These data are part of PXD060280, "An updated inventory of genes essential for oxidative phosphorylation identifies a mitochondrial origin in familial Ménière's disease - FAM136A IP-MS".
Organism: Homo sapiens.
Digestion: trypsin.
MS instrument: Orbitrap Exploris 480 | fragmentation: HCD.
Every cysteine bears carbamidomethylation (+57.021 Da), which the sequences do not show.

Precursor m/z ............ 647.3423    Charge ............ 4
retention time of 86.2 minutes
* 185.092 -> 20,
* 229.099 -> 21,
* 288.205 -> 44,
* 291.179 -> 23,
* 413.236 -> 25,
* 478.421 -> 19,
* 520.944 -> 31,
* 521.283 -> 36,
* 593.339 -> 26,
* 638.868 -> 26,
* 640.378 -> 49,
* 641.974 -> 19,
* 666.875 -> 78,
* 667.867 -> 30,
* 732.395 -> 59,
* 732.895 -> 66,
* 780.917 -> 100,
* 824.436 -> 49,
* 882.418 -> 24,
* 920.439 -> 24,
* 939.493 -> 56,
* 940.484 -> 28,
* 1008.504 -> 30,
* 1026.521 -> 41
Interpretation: IIRQEPSDSPMFIINRNTGEIR
Confidence: 90%
Calculated mass: 2585.3384 Da
Precursor mass error: +0.7 ppm
Backbone bonds with an ion: 7 of 21
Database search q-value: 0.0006
Organism: Homo sapiens
Observed mass: 2585.340 Da
Residues whose order the peaks leave open: I1-E5, P6-D8, I13-E20, I21-R22
Labelled peaks:
* 185.092 = int PS
* 229.099 = int PM
* 288.205 = y2+
* 520.944 = y13+++
* 521.283 = y13+++ M+1
* 593.339 = y10++
* 640.378 = b5+
* 666.875 = y11++
* 732.395 = y12++
* 732.895 = y12++ M+1
* 780.917 = y13++
* 824.436 = y14++
* 939.493 = b8+
* 1008.504 = b9-H2O+
* 1026.521 = b9+